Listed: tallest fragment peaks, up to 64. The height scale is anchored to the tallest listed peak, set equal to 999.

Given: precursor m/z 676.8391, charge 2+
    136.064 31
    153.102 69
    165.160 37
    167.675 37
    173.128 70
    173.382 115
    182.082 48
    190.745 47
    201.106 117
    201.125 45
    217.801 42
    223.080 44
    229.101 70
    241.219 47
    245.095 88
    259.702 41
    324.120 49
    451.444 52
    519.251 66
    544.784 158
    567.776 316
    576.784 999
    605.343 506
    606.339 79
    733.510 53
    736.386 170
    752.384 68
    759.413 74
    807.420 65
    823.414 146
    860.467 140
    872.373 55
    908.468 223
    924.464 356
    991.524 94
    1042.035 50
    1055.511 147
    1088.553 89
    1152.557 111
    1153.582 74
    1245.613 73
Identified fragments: 605.343 (y5+); 736.386 (y6+ +M); 807.420 (y7+ +A); 908.468 (y8+ +T); 1055.511 (y9+ +M(ox)); 1152.557 (y10+ +P); 576.784 (y10++); 201.125 (b2+ +LS); 519.251 (y9-H2O++); 544.784 (y10-CH4SO++); 567.776 (y10-H2O++); 173.128 (a2+); 201.106 (int(MP-CO)); 229.101 (int(MP)); 245.095 (int(PM(ox)))
Peptide call: LSPM(ox)TAMPSFVR (possible, 50%); else LSPMTAM(ox)PSFVR (possible, 50%)
Localization is not certain.
Protein: Uncharacterized protein (FEAC_24890, A0A0D8FRP0)

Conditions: Biological source: Ferrimicrobium acidiphilum DSM 19497. Recorded for this sample: strain: DSM 19497; material: cells. Protease used: trypsin. Tandem mass spectra were obtained on Orbitrap Fusion by means of HCD fragmentation.